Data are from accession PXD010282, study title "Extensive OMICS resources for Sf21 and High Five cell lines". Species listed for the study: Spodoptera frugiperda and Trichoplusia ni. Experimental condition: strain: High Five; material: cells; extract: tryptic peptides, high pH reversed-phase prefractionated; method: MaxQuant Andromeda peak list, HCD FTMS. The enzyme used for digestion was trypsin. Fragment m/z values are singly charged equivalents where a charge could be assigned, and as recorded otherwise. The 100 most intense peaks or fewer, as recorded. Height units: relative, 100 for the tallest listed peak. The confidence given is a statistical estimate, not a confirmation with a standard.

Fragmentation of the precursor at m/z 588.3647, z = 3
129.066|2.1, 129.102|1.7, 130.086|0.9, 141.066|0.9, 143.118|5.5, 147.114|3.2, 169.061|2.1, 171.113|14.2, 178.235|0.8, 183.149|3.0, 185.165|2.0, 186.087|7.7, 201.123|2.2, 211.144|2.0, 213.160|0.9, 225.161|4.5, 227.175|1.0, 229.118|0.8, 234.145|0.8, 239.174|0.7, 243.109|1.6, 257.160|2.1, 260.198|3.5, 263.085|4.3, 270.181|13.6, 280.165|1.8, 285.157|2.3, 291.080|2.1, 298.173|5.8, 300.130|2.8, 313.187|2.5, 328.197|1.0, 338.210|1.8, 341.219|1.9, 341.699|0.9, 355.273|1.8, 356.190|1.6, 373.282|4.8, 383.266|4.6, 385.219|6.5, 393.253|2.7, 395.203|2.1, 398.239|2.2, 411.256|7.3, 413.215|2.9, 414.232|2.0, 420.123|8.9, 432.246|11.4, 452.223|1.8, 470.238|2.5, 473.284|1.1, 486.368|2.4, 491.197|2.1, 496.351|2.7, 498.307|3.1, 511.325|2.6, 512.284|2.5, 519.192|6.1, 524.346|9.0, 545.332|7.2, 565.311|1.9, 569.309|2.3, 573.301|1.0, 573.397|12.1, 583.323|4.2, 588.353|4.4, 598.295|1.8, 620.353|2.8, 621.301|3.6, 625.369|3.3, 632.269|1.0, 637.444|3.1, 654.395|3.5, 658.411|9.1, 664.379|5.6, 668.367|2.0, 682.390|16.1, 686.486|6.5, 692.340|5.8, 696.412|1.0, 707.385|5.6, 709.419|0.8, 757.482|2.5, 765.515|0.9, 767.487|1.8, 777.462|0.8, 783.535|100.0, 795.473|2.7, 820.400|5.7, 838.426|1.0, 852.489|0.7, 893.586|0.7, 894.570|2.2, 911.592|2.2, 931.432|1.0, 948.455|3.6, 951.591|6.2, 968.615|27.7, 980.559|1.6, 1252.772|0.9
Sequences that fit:
- VAVLGAGGGIGQPLSLLLK | 99%
Formula: C81H143N21O22 | Intensity explained: 62% | Cleavages seen: 15 of 18 | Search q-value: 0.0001 | Protein: Malate dehydrogenase (LOC113495992, A0A7E5VRR1) | Protein's organism: Trichoplusia ni | Measured neutral mass: 1762.072 Da | Order taken from the database: V1-A2, G5-A6
Fragment matches: 147.11 = y1 +K; 260.20 = y2 +L; 373.28 = y3 +L; 486.37 = y4 +L; 573.40 = y5 +S; 686.49 = y6 +L; 783.54 = y7 +P; 911.59 = y8 +Q; 968.62 = y9 +G; 1252.77 = y13; 171.11 = b2 +VA; 270.18 = b3 +V; 383.27 = b4 +L; 511.33 = b6 +GA; 625.37 = b8 +GG; 682.39 = b9 +G; 795.47 = b10 +I; 852.49 = b11 +G; 980.56 = b12 +Q; 129.10 = y1-H2O; 130.09 = y1-NH3; 355.27 = y3-H2O; 893.59 = y8-H2O; 894.57 = y8-NH3; 951.59 = y9-NH3; 664.38 = b9-H2O; 777.46 = b10-H2O; 143.12 = a2; 654.40 = a9; 129.07 = internal GA; 183.15 = internal PL-CO; 185.17 = internal VL-CO; 186.09 = internal GQ; 201.12 = internal LS; 211.14 = internal PL; 213.16 = internal VL; 227.18 = internal LL; 243.11 = internal GAGG; 285.16 = internal GGGI; 341.22 = internal AVLG; 524.35 = internal PLSLL